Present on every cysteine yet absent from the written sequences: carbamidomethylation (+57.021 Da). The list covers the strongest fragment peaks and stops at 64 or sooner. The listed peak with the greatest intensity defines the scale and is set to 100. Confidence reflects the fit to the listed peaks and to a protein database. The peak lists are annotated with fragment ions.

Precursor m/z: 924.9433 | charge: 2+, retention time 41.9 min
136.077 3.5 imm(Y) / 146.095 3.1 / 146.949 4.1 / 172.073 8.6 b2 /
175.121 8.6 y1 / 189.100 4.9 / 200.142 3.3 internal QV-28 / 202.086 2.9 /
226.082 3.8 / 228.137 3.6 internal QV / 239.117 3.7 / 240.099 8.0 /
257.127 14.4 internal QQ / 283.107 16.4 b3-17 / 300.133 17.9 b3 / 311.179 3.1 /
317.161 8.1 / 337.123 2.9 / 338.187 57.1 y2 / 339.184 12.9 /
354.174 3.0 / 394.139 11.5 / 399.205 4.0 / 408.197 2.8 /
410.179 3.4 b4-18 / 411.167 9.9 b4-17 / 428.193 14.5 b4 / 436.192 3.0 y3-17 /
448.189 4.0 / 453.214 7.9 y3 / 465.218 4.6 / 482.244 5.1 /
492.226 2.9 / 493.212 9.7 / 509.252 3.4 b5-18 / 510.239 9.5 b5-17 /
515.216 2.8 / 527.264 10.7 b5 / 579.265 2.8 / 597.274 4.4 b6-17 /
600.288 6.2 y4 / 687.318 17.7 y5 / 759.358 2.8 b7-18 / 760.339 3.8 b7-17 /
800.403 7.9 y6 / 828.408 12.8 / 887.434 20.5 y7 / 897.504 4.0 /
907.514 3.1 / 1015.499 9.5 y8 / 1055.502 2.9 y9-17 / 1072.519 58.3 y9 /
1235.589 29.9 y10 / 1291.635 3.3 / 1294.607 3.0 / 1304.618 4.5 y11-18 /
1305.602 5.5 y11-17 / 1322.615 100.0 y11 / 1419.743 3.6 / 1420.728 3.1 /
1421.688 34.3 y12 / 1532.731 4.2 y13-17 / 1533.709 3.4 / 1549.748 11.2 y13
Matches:
1. GNQQVSYGQSLSFDYR [almost certain]
Chemical formula: C80H117N23O28
Matched intensity: 78%
Bonds covered: 14 of 15
Source protein: Laminin subunit gamma-2 (LAMC2, Q13753)
Location: 259-274
Taxon: Homo sapiens
Precursor neutral mass: 1847.872 Da
Peptide ends: one end was not made by the enzyme

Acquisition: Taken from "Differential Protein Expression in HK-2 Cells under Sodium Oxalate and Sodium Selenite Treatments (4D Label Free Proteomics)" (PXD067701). Species: Homo sapiens. Recorded for this sample: strain: HK-2; material: cells. Proteolysis was carried out with trypsin. Spectra were recorded on Q Exactive using HCD fragmentation.